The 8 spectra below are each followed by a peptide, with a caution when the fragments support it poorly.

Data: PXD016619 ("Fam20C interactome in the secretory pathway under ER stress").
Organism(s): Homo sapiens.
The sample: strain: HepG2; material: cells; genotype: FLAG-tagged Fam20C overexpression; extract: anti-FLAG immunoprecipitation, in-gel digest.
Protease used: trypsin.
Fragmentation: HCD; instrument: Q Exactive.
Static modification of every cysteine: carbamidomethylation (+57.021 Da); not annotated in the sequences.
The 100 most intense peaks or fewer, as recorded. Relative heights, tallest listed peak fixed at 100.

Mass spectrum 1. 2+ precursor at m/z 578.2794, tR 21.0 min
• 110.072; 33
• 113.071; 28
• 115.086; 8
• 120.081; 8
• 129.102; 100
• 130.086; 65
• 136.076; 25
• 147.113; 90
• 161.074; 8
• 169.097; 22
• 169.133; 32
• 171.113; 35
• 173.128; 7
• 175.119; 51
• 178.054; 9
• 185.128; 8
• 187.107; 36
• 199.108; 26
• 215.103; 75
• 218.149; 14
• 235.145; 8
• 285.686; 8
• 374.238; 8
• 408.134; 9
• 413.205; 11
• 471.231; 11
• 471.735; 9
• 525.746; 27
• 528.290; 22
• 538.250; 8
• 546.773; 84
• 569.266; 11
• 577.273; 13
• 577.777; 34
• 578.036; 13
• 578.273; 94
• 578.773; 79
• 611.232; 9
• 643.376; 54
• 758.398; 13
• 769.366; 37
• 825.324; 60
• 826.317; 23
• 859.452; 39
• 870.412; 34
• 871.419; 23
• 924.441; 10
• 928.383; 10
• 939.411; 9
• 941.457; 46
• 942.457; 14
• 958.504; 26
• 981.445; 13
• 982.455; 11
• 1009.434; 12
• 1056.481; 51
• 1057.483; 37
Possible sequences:
  VDATAETDLAK with a sodium ion in place of a proton (+21.982 Da); the site is not settled (fairly confident, 90%)
Neutral mass: 1154.544 Da
Peak annotations: 129.102 [y1-H2O] | 130.086 [y1-NH3] | 147.113 [y1] | 185.128 [internal LA] | 187.107 [a2] | 215.103 [b2] | 218.149 [y2] | 471.231 [y9²⁺] | 471.735 [y9²⁺+i] | 569.266 [precursor-H2O²⁺] | 769.366 [y7] | 825.324 [b8] | 870.412 [y8] | 871.419 [y8+i] | 924.441 [y9-NH3] | 941.457 [y9] | 942.457 [y9+i] | 981.445 [a10] | 982.455 [a10+i] | 1009.434 [b10] | 1056.481 [y10] | 1057.483 [y10+i]

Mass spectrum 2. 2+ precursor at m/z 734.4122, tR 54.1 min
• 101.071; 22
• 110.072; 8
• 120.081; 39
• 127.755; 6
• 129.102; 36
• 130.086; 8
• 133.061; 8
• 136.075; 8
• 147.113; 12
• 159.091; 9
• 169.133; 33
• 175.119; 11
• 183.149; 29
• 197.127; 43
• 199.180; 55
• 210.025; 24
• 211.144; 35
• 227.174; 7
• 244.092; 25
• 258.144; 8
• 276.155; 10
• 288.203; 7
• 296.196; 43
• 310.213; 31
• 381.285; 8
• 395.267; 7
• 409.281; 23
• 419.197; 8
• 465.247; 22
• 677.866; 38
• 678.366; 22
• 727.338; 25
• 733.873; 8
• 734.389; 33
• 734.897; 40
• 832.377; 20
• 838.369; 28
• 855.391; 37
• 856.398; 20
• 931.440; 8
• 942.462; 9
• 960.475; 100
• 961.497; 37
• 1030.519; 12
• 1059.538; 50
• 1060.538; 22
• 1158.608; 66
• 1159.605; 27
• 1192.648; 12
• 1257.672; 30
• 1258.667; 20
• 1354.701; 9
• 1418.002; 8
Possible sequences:
  LPVVVPLHSLDEK and a sodium ion in place of a proton (+21.982 Da), position not fixed by the fragments (fairly confident, 90%)
Neutral mass: 1466.810 Da
Peak annotations: 110.072 [imm(H)] | 129.102 [y1-H2O] | 130.086 [y1-NH3] | 147.113 [y1] | 169.133 [internal PV-CO] | 183.149 [a2] | 197.127 [internal PV] | 211.144 [b2] | 258.144 [y2-H2O] | 276.155 [y2] | 296.196 [internal PVV] | 310.213 [b3] | 381.285 [a4] | 395.267 [internal PVVV] | 409.281 [b4] | 677.866 [y12²⁺] | 678.366 [y12²⁺+i] | 942.462 [y8-H2O] | 960.475 [y8] | 1059.538 [y9] | 1060.538 [y9+i] | 1158.608 [y10] | 1159.605 [y10+i] | 1192.648 [b11] | 1257.672 [y11] | 1258.667 [y11+i]

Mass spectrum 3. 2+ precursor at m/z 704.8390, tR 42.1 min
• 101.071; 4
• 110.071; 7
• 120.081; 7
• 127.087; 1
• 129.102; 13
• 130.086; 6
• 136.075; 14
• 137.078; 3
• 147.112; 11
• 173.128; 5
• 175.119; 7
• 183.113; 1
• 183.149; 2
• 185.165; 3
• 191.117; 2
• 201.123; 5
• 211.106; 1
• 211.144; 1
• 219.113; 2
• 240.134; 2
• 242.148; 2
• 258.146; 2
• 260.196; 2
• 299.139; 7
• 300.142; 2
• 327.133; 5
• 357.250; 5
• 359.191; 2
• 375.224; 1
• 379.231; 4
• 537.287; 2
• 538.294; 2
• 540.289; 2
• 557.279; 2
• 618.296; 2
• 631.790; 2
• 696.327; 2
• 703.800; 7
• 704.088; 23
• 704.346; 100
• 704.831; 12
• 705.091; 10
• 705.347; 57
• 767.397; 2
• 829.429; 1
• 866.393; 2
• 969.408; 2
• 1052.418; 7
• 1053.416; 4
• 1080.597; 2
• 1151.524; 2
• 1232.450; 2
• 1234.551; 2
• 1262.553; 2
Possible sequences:
  KEDWNEIDPIK with a sodium ion in place of a proton (+21.982 Da) (unlocalised) (tentative, 40%)
  other (tentative, 60%)
Neutral mass: 1407.663 Da
Peak annotations: 129.102 [y1-H2O] | 130.086 [y1-NH3] | 147.112 [y1] | 240.134 [b2-H2O] | 258.146 [b2] | 260.196 [y2] | 357.250 [y3] | 631.790 [b10²⁺] | 696.327 [precursor-NH3²⁺] | 1052.418 [b8] | 1053.416 [b8+i] | 1151.524 [y9] | 1262.553 [b10]

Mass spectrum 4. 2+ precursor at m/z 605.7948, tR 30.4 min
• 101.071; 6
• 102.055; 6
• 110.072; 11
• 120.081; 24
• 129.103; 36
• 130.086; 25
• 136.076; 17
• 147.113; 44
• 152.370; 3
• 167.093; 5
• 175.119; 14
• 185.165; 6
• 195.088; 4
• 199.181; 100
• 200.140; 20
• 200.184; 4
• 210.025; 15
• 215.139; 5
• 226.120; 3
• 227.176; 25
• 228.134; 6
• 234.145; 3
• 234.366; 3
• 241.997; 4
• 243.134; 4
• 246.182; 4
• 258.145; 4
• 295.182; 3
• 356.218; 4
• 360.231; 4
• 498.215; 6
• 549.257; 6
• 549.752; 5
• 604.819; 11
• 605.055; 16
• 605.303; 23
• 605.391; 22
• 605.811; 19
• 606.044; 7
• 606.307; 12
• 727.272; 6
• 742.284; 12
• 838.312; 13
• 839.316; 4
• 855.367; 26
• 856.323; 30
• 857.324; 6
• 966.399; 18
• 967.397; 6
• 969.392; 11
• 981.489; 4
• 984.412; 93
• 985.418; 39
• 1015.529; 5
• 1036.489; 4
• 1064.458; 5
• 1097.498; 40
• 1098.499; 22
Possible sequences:
  IIEIEDEAEK and a sodium ion in place of a proton (+21.982 Da), position not fixed by the fragments (fairly confident, 90%)
Neutral mass: 1209.575 Da
Peak annotations: 102.055 [imm(E)] | 129.103 [y1-H2O] | 130.086 [y1-NH3] | 147.113 [y1] | 199.181 [a2] | 200.184 [a2+i] | 215.139 [internal IE-CO] | 227.176 [b2] | 243.134 [internal IE] | 258.145 [y2-H2O] | 356.218 [b3] | 498.215 [y4] | 549.257 [y9²⁺] | 742.284 [y6] | 855.367 [y7] | 966.399 [y8-H2O] | 967.397 [y8-H2O+i] | 984.412 [y8] | 985.418 [y8+i] | 1064.458 [b9] | 1097.498 [y9] | 1098.499 [y9+i]

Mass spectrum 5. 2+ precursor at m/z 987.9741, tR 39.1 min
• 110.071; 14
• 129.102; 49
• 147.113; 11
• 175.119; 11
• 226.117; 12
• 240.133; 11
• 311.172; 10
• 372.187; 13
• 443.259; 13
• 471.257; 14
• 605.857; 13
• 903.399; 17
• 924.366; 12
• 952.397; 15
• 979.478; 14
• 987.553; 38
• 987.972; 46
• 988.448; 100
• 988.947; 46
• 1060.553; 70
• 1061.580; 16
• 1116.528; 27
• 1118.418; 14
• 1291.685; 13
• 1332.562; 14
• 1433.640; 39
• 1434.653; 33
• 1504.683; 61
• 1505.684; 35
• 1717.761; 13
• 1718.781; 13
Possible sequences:
  KENVATTDTLESTTVGTSV + a sodium ion in place of a proton (+21.982 Da) (site open) (doubtful, 30%)
  other (leaning, 70%)
Neutral mass: 1973.934 Da
Peak annotations: 240.133 [b2-H2O] | 372.187 [b3] | 443.259 [a4] | 471.257 [b4] | 979.478 [precursor-NH3²⁺] | 987.972 [precursor²⁺] | 1116.528 [y11] | 1433.640 [y14] | 1434.653 [y14+i] | 1504.683 [y15] | 1505.684 [y15+i] | 1717.761 [y17]

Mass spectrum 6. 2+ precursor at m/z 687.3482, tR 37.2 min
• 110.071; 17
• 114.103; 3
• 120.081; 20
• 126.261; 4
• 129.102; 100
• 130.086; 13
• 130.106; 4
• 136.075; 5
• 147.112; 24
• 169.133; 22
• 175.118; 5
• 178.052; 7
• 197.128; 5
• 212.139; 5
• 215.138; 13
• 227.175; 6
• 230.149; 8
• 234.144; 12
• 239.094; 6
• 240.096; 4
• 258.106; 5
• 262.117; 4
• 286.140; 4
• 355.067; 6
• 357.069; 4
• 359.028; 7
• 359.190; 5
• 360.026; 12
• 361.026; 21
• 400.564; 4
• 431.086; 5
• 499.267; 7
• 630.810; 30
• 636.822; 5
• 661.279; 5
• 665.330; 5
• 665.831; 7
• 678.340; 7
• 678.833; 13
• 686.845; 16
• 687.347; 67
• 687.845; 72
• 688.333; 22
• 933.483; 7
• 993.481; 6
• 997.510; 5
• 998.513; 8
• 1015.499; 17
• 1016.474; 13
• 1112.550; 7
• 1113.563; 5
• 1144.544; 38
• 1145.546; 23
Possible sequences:
  TKEQILEEFSK plus a sodium ion in place of a proton (+21.982 Da), site not determined (fairly confident, 90%)
Neutral mass: 1372.682 Da
Peak annotations: 120.081 [imm(F)] | 129.102 [y1-H2O] | 130.086 [y1-NH3] | 130.106 [y1-H2O+i] | 147.112 [y1] | 212.139 [b2-H2O] | 230.149 [b2] | 234.144 [y2] | 359.190 [b3] | 636.822 [y10²⁺] | 661.279 [y5] | 678.340 [precursor-H2O²⁺] | 678.833 [precursor-NH3²⁺] | 687.347 [precursor²⁺] | 687.845 [precursor²⁺+i] | 993.481 [b8] | 1015.499 [y8] | 1144.544 [y9] | 1145.546 [y9+i]

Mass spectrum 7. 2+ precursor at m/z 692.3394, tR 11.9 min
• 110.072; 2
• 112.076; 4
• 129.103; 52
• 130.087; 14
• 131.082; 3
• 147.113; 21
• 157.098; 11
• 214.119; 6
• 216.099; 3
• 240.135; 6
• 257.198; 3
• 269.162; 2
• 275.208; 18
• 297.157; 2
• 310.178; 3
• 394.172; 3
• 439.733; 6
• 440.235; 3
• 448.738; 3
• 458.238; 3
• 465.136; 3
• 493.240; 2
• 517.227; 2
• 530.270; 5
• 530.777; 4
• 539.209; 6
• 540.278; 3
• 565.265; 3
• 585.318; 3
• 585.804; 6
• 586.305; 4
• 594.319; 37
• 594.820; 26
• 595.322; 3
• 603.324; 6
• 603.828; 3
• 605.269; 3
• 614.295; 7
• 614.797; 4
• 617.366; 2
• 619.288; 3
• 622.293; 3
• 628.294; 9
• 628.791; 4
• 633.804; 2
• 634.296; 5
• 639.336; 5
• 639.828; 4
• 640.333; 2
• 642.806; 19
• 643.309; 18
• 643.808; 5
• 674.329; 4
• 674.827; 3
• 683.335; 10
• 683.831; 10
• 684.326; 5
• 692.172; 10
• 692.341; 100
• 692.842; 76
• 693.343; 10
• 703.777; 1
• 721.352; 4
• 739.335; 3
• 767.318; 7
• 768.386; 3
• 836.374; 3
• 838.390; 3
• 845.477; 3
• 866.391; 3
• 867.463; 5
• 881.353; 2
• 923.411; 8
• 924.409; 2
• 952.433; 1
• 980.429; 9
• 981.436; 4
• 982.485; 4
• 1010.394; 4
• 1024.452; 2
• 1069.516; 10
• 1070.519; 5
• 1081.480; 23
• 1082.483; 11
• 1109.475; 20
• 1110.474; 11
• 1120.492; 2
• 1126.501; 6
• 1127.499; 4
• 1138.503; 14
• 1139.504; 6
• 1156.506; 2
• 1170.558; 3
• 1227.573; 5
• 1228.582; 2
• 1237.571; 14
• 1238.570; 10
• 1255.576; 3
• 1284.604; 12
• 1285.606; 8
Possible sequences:
  VGGTSDVEVNEKK and a sodium ion in place of a proton (+21.982 Da), position not fixed by the fragments (fairly confident, 90%)
Neutral mass: 1382.664 Da
Peak annotations: 129.103 [a2] | 130.087 [y1-NH3] | 147.113 [y1] | 157.098 [b2] | 214.119 [b3] | 216.099 [internal GGT] | 257.198 [y2-H2O] | 275.208 [y2] | 297.157 [b4-H2O] | 517.227 [b6] | 614.295 [y11²⁺] | 614.797 [y11²⁺+i] | 617.366 [y5] | 619.288 [b12²⁺] | 633.804 [y12-H2O²⁺] | 634.296 [y12-NH3²⁺] | 642.806 [y12²⁺] | 643.309 [y12²⁺+i] | 643.808 [y12²⁺+2i] | 683.335 [precursor-H2O²⁺] | 683.831 [precursor-H2O²⁺+i] | 684.326 [precursor-H2O²⁺+2i] | 692.341 [precursor²⁺] | 692.842 [precursor²⁺+i] | 693.343 [precursor²⁺+2i] | 767.318 [b8] | 768.386 [y6] | 838.390 [a9] | 866.391 [b9] | 867.463 [y7] | 952.433 [a10] | 980.429 [b10] | 981.436 [b10+i] | 982.485 [y8] | 1069.516 [y9] | 1070.519 [y9+i] | 1081.480 [a11] | 1082.483 [a11+i] | 1109.475 [b11] | 1110.474 [b11+i] | 1170.558 [y10] | 1227.573 [y11] | 1228.582 [y11+i] | 1237.571 [b12] | 1238.570 [b12+i] | 1284.604 [y12] | 1285.606 [y12+i]

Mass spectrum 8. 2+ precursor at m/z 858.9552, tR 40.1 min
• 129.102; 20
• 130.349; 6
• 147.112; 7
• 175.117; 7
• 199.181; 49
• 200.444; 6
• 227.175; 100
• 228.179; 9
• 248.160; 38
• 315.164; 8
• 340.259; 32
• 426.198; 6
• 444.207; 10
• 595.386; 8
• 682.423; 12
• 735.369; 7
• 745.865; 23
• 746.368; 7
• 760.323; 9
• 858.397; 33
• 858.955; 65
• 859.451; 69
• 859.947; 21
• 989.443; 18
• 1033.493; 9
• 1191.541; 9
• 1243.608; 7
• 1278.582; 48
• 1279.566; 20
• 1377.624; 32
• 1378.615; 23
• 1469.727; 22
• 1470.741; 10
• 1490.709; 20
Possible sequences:
  LLIVSTTPYSEKDTK + a sodium ion in place of a proton (+21.982 Da) (site open) (fairly confident, 90%)
Neutral mass: 1715.896 Da
Peak annotations: 129.102 [y1-H2O] | 147.112 [y1] | 199.181 [a2] | 227.175 [b2] | 228.179 [b2+i] | 248.160 [y2] | 340.259 [b3] | 735.369 [b13²⁺] | 745.865 [y13²⁺] | 746.368 [y13²⁺+i] | 989.443 [y8] | 1191.541 [y10] | 1278.582 [y11] | 1377.624 [y12] | 1469.727 [b13] | 1470.741 [b13+i] | 1490.709 [y13]